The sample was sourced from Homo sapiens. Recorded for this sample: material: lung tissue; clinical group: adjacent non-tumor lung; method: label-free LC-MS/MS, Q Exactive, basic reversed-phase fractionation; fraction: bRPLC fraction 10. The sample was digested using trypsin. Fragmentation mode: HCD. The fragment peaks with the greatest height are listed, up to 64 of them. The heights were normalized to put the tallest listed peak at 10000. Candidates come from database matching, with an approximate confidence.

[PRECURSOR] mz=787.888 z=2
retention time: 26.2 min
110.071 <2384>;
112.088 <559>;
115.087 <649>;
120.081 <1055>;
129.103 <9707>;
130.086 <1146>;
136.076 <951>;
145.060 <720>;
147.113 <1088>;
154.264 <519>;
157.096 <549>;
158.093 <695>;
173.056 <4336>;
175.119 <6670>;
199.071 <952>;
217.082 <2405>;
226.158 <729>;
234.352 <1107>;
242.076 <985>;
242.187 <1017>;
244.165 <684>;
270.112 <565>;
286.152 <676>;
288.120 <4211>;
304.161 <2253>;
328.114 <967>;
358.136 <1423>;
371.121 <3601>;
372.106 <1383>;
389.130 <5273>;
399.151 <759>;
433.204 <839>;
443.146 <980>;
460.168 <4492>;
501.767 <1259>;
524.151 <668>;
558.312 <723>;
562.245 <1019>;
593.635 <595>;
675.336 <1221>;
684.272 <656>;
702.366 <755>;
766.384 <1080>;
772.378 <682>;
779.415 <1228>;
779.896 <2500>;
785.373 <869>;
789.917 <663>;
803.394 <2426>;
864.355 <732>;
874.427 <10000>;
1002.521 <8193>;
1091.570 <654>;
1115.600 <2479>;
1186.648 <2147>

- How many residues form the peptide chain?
  Peptide length = 13 residues.

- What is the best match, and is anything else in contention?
  (carb)-ESEALKAQLEEER (secure, 99%)

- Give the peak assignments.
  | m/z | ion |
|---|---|
| 874.427 | y7 |
| 1002.521 | y8 |
| 175.119 | y1 |
| 389.130 | b3 |
| 460.168 | b4 |
| 173.056 | b1 |
| 288.120 | internal-SEA |
| 371.121 | b3-H2O |
| 1115.600 | y9 |
| 803.394 | y6 |
| 217.082 | internal-SE |
| 304.161 | y2 |
| 1186.648 | y10 |
| 501.767 | y8++ |
| 675.336 | y5 |
| 562.245 | y4 |
| 242.187 | internal-LK |
| 242.076 | b2-H2O |
| 199.071 | internal-SE-H2O |
| 785.373 | y6-H2O |
| 433.204 | y3 |
| 558.312 | y9++ |
| 145.060 | a1 |
| 158.093 | y1-NH3 |
| 772.378 | b7 |
| 286.152 | y2-H2O |
| 112.088 | Imm-R-NH3 |